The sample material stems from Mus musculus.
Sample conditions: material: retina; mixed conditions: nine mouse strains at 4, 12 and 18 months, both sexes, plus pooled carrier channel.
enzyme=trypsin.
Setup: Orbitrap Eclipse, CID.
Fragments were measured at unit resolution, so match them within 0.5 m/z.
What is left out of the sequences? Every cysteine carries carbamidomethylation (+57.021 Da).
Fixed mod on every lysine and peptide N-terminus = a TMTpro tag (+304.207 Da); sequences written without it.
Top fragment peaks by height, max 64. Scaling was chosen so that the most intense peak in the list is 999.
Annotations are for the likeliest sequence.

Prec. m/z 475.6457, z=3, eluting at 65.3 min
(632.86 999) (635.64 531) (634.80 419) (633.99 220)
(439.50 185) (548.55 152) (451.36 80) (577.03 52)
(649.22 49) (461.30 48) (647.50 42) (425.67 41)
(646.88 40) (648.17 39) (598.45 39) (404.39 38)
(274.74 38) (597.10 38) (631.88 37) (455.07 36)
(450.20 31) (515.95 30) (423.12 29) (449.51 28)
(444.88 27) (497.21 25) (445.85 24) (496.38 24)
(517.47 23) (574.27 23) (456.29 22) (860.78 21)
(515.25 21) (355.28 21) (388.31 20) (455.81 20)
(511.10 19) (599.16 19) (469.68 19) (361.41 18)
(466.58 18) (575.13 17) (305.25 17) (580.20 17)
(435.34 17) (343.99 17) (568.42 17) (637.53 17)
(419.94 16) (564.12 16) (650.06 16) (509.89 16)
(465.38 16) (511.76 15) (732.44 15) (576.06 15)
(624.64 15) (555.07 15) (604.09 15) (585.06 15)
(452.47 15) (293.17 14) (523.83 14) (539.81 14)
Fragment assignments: y1 at 451.36 | y2 at 548.55 | y5++ at 455.07 | b1 at 404.39 | b2 at 517.47 | b5++ at 439.50 | y1 isotope at 452.47
Putative peptide: VLGFRPK - 90%
Modified residues: only the fixed ones; Formula: C55[13C]14H115N13[15N]4O14; Theoretical neutral mass: 1423.9161 Da; Error: -0.5 ppm; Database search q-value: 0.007; Observed mass: 1423.915 Da